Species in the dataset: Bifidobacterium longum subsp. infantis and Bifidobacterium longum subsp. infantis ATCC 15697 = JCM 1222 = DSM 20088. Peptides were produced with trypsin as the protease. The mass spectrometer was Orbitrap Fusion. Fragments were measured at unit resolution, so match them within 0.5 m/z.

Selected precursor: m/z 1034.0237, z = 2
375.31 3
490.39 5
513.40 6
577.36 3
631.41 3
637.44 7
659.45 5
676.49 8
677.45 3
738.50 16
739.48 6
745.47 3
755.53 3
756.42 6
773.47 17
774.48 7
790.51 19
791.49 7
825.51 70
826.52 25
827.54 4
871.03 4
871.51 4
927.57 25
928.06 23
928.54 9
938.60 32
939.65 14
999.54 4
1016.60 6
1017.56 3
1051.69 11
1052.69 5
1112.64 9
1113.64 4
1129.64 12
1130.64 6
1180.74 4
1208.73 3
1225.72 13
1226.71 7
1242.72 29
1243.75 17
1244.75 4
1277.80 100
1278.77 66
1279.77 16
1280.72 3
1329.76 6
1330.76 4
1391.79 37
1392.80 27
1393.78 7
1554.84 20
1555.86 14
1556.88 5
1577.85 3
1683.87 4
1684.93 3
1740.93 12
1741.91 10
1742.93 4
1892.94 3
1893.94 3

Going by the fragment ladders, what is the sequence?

Neutral mass 2066.033 Da (precursor m/z 1034.0237, 2+).

y series, C-terminal residue first, counted from water plus a proton (19.018):
y(n) 375.31: +356.29 = an unresolved gap
y(n) 490.39: +115.08 = D
y(n) 637.44: +147.05 = F
y(n) 738.50: +101.06 = T
y(n) 825.51: +87.01 = S
y(n) 938.60: +113.09 = L/I
y(n) 1051.69: +113.09 = L/I
y(n) 1180.74: +129.05 = E
y(n) 1277.80: +97.06 = P
y(n) 1391.79: +113.99 = N
y(n) 1554.84: +163.05 = Y
y(n) 1683.87: +129.03 = E
y(n) 1740.93: +57.06 = G
Between the last y ion and the whole peptide (MH+): 326.11 = a mass that would fit Y + Y

The b ions, taken from the N-terminus, build up from a proton (1.007):
b(n) 513.40: +512.39 = an unresolved gap
b(n) 676.49: +163.09 = Y
b(n) 790.51: +114.02 = N
b(n) 1016.60: +226.09 = a gap that could be E + P, or L/I + L/I
b(n) 1129.64: +113.04 = L/I
b(n) 1242.72: +113.08 = L/I
b(n) 1329.76: +87.04 = S
b(n) 1577.85: +248.09 = a gap that could be F + T, or M(+15.99) + T
b(n) 1892.94: +315.09 = a gap that could be E + W
Interval from the last b ion to the full peptide (MH+ less H2O): 156.09 = R

The complement of y 375.31 lies 200.20 from b 1892.94: a gap that could be A + E, or C + P, or L/I + S, or T + V

What the steps support is [326.11 Da]GEYNPELLSTFD[200.20 Da]R; they leave the rest open. L = Leu or Ile.

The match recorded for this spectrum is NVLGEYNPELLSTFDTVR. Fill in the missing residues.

- NVL: calculated 326.195, observed 326.11
- TV: calculated 200.116, observed 200.20
Its calculated mass is 2066.032 Da, and the precursor gives 2066.033.

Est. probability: 0.99
Peak labels:
m/z 375.31: y3 +TVR
m/z 490.39: y4 +D
m/z 637.44: y5 +F
m/z 738.50: y6 +T
m/z 825.51: y7 +S
m/z 938.60: y8 +L
m/z 1051.69: y9 +L
m/z 1180.74: y10 +E
m/z 1277.80: y11 +P
m/z 1391.79: y12 +N
m/z 1554.84: y13 +Y
m/z 1683.87: y14 +E
m/z 1740.93: y15 +G
m/z 871.03: y15 2+
m/z 927.57: y16 2+ +L
m/z 513.40: b5
m/z 676.49: b6 +Y
m/z 790.51: b7 +N
m/z 1016.60: b9 +PE
m/z 1129.64: b10 +L
m/z 1242.72: b11 +L
m/z 1329.76: b12 +S
m/z 1577.85: b14 +TF
m/z 1892.94: b17 +DTV
m/z 659.45: b6-NH3
m/z 773.47: b7-NH3
m/z 999.54: b9-NH3
m/z 1112.64: b10-NH3
m/z 1225.72: b11-NH3
m/z 677.45: b6 iso1
m/z 739.48: y6 iso1
m/z 774.48: b7-NH3 iso1
m/z 791.49: b7 iso1
m/z 826.52: y7 iso1
m/z 939.65: y8 iso1
m/z 1017.56: b9 iso1
m/z 1052.69: y9 iso1
m/z 1113.64: b10-NH3 iso1
m/z 1130.64: b10 iso1
m/z 1226.71: b11-NH3 iso1
m/z 1243.75: b11 iso1
m/z 1278.77: y11 iso1
m/z 1330.76: b12 iso1
m/z 1392.80: y12 iso1
m/z 1555.86: y13 iso1
m/z 1684.93: y14 iso1
m/z 1741.91: y15 iso1
m/z 1893.94: b17 iso1